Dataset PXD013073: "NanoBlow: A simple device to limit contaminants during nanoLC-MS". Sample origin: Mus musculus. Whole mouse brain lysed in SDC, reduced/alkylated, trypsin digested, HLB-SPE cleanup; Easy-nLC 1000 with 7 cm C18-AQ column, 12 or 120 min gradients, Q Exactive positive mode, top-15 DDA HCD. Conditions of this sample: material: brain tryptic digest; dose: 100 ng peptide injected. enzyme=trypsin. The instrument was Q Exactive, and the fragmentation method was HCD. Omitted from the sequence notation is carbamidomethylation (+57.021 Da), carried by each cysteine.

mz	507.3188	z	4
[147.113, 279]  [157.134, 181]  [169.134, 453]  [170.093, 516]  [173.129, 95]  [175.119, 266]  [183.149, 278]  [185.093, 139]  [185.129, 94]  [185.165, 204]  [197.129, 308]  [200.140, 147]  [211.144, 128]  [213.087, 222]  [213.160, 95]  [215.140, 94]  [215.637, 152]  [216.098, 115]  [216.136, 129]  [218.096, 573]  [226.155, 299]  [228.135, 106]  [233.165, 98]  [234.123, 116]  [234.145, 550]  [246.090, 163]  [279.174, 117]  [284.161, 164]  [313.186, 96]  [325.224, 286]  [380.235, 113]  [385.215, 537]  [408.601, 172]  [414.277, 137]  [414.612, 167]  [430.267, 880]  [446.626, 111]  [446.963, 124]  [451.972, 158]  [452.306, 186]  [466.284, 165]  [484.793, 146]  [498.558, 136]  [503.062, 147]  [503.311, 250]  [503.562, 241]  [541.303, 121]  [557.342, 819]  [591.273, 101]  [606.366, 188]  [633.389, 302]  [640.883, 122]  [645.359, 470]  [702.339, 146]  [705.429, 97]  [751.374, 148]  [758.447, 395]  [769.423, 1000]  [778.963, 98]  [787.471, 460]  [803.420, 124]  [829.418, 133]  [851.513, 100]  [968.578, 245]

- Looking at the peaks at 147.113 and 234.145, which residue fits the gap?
  The separation is 87.032, consistent with serine (S) at residue mass 87.032.

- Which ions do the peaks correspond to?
  147.113 is y1, 215.637 is y4++, 216.136 is y2-H2O, 226.155 is b2, 234.145 is y2, 284.161 is internal-PVS, 313.186 is internal-SPK, 325.224 is b3, 430.267 is y4, 484.793 is y9++, 503.062 is precursor-NH3++++, 503.311 is precursor-NH3++++ iso1, 503.562 is precursor-NH3++++ iso2, 541.303 is y5-NH3, 606.366 is internal-PPVSPK, 633.389 is y18+++, 640.883 is y12++, 645.359 is y6, 758.447 is y7, 778.963 is y15-NH3++, 787.471 is y15++, 851.513 is y16++, 968.578 is y9

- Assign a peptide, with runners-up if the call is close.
  KPVKPPVSPKPILSQPVSK
P(correct): 0.99